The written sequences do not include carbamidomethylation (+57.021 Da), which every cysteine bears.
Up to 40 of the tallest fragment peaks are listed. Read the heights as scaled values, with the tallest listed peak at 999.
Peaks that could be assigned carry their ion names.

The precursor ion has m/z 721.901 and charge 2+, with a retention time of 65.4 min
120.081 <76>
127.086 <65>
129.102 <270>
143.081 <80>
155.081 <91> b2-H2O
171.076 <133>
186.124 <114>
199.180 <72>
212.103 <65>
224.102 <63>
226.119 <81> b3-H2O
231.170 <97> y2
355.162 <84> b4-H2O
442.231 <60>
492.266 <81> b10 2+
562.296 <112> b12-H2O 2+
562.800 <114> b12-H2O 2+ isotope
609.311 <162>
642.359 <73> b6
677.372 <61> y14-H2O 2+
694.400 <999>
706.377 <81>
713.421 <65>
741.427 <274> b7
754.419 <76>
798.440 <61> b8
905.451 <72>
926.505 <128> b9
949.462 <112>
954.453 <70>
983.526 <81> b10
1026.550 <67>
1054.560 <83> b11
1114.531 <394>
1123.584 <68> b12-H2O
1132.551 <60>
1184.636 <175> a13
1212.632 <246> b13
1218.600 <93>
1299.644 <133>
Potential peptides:
1. ATAERLVGQGASAVL (0.99)
Chemical formula: C61H107N19O21; Calculated mass: 1441.7889 Da; Bond coverage: 7 of 14; Protein: 3-hydroxyacyl-CoA dehydrogenase type-2 (HSD17B10, Q99714); Observed mass: 1441.787 Da; Residues the ladder does not order: A1-L6, S12-A13, V14-L15

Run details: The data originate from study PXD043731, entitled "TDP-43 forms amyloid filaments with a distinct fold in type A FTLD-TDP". Material from Homo sapiens was analysed. The enzyme used for digestion was chymotrypsin. Which instrument and fragmentation? Orbitrap Eclipse and HCD.